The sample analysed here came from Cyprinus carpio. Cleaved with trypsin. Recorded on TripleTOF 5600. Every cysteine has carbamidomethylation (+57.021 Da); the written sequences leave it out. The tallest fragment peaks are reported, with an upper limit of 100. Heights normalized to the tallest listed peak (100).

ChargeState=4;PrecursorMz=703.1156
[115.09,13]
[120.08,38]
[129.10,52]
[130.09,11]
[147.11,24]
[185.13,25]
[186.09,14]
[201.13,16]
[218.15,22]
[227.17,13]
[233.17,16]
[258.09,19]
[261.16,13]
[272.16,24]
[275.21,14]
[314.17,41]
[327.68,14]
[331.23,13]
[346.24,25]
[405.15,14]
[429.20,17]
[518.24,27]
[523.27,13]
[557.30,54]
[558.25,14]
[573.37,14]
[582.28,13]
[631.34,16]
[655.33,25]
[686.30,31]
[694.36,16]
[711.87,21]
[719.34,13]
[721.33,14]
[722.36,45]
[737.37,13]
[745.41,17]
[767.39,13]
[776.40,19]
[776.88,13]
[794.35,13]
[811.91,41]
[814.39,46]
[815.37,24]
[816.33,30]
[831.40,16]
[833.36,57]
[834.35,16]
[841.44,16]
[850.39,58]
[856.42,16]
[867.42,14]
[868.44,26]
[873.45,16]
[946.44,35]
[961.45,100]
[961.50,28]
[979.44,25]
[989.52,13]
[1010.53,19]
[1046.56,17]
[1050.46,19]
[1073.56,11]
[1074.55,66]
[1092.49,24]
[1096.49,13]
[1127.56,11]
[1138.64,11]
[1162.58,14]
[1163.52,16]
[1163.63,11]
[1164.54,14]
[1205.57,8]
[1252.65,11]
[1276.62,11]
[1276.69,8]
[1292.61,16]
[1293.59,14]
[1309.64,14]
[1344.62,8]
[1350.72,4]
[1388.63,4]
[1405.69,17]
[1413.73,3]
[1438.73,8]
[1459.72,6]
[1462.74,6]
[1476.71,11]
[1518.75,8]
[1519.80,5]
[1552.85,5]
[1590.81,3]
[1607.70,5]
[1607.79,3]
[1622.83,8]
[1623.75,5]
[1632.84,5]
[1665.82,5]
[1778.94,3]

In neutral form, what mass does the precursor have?
Neutral mass = 4 × (m/z − 1.00728) = 2808.433 Da.

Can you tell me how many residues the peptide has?
It contains 26 residues.

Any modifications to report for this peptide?
The answer is no.

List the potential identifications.
1. KIGGSNPCFIIAEIGQNHQGDIEIAK | high, 99%

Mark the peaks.
961.45 b9+, 1074.55 b10+, 557.30 b6+, 129.10 y1-H2O+, 814.39 b8+, 811.91 y15++, 314.17 internal-IAE, 120.08 F immonium, 518.24 internal-PCFI, 868.44 y16++, 655.33 y12++, 147.11 y1+, 218.15 y2+, 711.87 y13++, 1010.53 y9+, 776.40 y14++, 745.41 y7+, 1405.69 y13-NH3+, 694.36 b13++, 1292.61 y12-NH3+, 873.45 y8+, 573.37 y5+, 327.68 b7++, 1309.64 y12+, 767.39 y14-H2O++, 989.52 y18-H2O++, 331.23 y3+, 130.09 y1-NH3+, 1622.83 y15+

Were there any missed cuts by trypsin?
1, on the C-terminal side of K1.